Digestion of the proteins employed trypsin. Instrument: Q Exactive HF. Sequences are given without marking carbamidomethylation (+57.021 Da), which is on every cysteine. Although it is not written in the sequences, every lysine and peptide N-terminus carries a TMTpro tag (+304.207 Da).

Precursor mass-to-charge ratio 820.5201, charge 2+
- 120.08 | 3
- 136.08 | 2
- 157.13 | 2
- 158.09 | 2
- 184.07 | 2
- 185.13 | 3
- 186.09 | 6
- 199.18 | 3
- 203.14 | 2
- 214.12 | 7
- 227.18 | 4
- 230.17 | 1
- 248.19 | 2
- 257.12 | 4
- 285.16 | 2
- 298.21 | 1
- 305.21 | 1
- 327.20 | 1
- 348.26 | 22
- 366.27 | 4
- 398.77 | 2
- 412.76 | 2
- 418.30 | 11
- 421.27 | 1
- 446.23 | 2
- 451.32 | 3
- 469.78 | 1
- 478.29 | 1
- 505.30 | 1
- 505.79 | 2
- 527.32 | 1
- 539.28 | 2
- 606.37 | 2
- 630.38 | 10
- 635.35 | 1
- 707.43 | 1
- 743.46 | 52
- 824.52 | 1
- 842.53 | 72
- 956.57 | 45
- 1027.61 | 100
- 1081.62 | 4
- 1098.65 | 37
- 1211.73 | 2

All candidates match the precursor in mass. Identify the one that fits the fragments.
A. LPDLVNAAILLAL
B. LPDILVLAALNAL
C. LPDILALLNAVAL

A, that is, LPDLVNAAILLAL. b and y ions with a match: 9 for A, 4 for B and 4 for C.

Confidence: confident
Peak annotations:
- y2, 203.14
- b1, 418.30
- b3, 630.38
- b4, 743.46
- b5, 842.53
- b6, 956.57
- b7, 1027.61
- b8, 1098.65
- b9, 1211.73
- y2-18, 185.13
- y3-18, 298.21
- b5-18, 824.52
- b8-17, 1081.62
- internal NA-28, 158.09
- internal NA, 186.09
- internal IL-28, 199.18
- internal VN, 214.12
- internal IL, 227.18
- internal NAA, 257.12
- internal VNA, 285.16
- internal LVN, 327.20
- internal PDLVN, 539.28
- cleaved tag, 305.21